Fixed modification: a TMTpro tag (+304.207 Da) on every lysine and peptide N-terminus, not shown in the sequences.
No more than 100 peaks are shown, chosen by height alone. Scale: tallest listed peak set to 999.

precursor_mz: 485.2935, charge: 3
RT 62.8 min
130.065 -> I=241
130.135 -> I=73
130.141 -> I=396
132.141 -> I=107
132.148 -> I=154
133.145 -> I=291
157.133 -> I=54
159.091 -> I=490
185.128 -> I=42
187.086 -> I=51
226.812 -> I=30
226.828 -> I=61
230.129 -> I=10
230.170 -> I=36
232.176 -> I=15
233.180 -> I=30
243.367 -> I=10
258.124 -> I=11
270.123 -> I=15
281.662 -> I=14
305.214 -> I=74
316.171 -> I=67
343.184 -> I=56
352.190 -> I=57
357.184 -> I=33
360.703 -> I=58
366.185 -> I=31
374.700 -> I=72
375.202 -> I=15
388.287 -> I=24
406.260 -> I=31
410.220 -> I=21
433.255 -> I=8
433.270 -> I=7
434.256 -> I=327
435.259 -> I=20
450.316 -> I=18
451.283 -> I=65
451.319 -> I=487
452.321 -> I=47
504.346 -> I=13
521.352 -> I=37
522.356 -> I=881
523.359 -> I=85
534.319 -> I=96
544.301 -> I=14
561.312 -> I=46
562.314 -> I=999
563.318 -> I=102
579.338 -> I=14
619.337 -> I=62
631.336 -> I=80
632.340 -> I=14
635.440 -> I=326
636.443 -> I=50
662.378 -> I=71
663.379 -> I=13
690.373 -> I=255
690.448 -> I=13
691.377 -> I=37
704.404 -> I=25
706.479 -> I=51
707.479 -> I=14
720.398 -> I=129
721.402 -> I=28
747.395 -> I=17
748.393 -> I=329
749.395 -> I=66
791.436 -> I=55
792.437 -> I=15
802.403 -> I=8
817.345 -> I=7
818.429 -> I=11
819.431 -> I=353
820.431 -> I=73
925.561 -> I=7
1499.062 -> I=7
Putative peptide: EQWAIAK
Assignment confidence: firm
Competing matches: nothing close
Mods: only the fixed ones
Chemical formula: C55[13C]14H110N12[15N]4O17
Calculated monoisotopic mass: 1452.8586 Da
Precursor mass error: +0.1 ppm
Backbone bonds with an ion: 6 of 6
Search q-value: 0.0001
Organism: Bdellovibrio bacteriovorus
Observed mass: 1452.859 Da
Order taken from the database: none
Annotation: 130.14 = reporter, 130.14 = reporter, 132.14 = reporter, 132.15 = reporter, 133.15 = reporter, 157.13 = internal AI-CO, 159.09 = Imm-W, 185.13 = internal AI, 230.13 = internal WA-CO, 258.12 = internal WA, 305.21 = whole tag, 406.26 = a1, 434.26 = b1, 435.26 = b1 isotope, 451.32 = y1, 452.32 = y1 isotope, 504.35 = y2-H2O, 522.36 = y2, 523.36 = y2 isotope, 534.32 = a2, 544.30 = b2-H2O, 562.31 = b2, 563.32 = b2 isotope, 635.44 = y3, 636.44 = y3 isotope, 706.48 = y4, 707.48 = y4 isotope, 720.40 = a3, 721.40 = a3 isotope, 748.39 = b3, 749.40 = b3 isotope, 791.44 = a4, 792.44 = a4 isotope, 802.40 = b4-NH3, 819.43 = b4, 820.43 = b4 isotope

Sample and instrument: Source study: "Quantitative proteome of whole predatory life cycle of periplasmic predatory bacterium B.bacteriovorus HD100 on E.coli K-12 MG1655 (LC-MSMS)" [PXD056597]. The sample originates from Bdellovibrio bacteriovorus HD100. The sample: strain: HD100 and K-12 MG1655; material: cell pellet; genotype: wild type; medium: Ca/HEPES buffer. The protease here was trypsin. Data acquired on Orbitrap Fusion Lumos.